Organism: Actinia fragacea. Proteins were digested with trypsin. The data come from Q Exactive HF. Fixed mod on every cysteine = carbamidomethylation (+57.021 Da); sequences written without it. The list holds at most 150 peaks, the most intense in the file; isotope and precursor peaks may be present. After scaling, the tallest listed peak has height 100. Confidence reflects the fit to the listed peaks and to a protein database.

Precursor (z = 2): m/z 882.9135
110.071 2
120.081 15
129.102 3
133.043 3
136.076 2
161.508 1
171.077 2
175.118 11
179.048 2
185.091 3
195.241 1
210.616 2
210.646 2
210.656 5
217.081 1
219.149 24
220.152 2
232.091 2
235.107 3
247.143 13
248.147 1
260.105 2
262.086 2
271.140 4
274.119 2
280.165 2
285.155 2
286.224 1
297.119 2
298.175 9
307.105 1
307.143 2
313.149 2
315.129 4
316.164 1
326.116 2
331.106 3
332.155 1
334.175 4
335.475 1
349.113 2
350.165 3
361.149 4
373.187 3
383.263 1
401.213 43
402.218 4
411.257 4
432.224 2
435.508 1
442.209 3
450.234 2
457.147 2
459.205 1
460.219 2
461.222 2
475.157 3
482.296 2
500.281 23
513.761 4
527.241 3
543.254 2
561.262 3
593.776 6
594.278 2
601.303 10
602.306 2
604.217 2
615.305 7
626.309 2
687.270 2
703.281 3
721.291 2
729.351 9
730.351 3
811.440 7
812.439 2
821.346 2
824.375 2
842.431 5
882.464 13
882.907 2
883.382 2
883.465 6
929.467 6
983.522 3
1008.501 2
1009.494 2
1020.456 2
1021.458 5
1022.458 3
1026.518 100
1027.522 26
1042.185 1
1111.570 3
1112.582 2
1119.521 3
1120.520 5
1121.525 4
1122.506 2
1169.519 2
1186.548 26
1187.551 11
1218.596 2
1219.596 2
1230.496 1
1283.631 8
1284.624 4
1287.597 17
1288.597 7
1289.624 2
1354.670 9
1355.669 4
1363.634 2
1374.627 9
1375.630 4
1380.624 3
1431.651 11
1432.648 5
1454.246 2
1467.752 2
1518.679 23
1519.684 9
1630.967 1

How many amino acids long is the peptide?
16 residues in total.

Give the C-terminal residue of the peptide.
Arginine [R].

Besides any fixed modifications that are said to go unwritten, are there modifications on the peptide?
The answer is no.

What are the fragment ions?
y1: 175.118
y3: 401.213
y4: 500.281
y5: 615.305
y6: 729.351
y7: 842.431
y8: 929.467
y9: 1026.518
y9++: 513.761
y10: 1186.548
y10++: 593.776
y11: 1287.597
y12: 1374.627
y13: 1431.651
y14: 1518.679
b2: 247.143
b3: 334.175
y9-H2O: 1008.501
y9-NH3: 1009.494
y10-NH3: 1169.519
y15-H2O++: 824.375
b3-H2O: 316.164
b4-H2O: 373.187
b5-H2O: 460.219
b6-H2O: 561.262
b7-H2O: 721.291
a2: 219.149
p++: 882.907
internal SGS: 232.091
internal FS: 235.107
internal TC: 262.086
internal PSLND: 527.241
internal PSLNDV: 626.309
Imm-F: 120.081
Imm-C(cam): 133.043
a2 13C: 220.152
b2 13C: 248.147
y3 13C: 402.218
y10++ 13C: 594.278
y6 13C: 730.351
y9 13C: 1027.522
y10 13C: 1187.551
y11 13C: 1288.597
y12 13C: 1375.630
y13 13C: 1432.648
y14 13C: 1519.684

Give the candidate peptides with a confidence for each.
1) VFSGSTCPSLNDVPER, probability 0.99
Likely co-fragmented peptide: SPLLAGDQTAPIPNSQR/2 at m/z 882.96, with b2 185.091, b3 298.175, b4 411.257, b5 482.296, y5 601.303, y7 811.440, y9 983.522, y12 1283.631, y13 1354.670, y14 1467.752